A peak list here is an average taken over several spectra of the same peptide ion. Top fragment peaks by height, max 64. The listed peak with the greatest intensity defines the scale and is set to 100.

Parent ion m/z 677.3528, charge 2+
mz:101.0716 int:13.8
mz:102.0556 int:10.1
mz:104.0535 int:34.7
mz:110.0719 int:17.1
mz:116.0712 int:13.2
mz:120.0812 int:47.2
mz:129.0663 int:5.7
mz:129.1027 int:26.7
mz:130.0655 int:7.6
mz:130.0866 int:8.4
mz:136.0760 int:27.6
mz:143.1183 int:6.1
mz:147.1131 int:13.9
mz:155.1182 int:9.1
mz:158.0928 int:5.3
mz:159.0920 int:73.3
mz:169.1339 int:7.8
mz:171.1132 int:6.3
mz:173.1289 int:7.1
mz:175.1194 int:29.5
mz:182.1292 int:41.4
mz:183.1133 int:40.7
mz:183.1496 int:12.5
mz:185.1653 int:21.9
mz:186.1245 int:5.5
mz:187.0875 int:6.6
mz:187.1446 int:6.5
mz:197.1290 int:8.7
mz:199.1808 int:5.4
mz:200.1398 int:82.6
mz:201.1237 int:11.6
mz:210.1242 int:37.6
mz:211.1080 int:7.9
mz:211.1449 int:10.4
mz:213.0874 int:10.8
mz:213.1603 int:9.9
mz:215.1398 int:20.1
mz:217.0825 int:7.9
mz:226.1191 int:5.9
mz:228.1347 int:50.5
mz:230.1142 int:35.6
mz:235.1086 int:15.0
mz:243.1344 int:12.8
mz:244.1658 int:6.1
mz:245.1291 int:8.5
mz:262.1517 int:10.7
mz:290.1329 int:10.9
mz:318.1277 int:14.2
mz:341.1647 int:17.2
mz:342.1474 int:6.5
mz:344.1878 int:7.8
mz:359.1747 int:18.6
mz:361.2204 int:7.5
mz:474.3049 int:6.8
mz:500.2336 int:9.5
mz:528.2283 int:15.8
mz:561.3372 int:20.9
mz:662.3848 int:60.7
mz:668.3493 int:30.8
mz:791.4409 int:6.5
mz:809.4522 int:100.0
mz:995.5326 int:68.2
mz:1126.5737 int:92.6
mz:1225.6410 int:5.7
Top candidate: QVMWFTSLVSR (confident, 99%)
Share of listed intensity explained: 71%; Cleavages seen: 10 of 10; Source protein: Ribosomal RNA large subunit methyltransferase F (rlmF, P75782); Species: Escherichia coli
Ion assignments: a1 = 101.0716; M immonium = 104.0535; F immonium = 120.0812; y1-NH3 = 158.0928; W immonium = 159.0920; internal SL-CO = 173.1289; y1 = 175.1194; internal SL-H2O = 183.1133; internal LV-CO = 185.1653; a2 = 200.1398; internal SL = 201.1237; b2-H2O = 210.1242; b2-NH3 = 211.1080; internal LV = 213.1603; b2 = 228.1347; y2 = 262.1517; internal MW-CO = 290.1329; internal MW = 318.1277; b3-H2O = 341.1647; b3-NH3 = 342.1474; b3 = 359.1747; y3 = 361.2204; y4 = 474.3049; b4-NH3 = 528.2283; y5 = 561.3372; y6 = 662.3848; parent-H2O^2+ = 668.3493; y7-H2O = 791.4409; y7 = 809.4522; y8 = 995.5326; y9 = 1126.5737; y10 = 1225.6410

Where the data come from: The sample is from Escherichia coli. Fragmentation was carried out by HCD.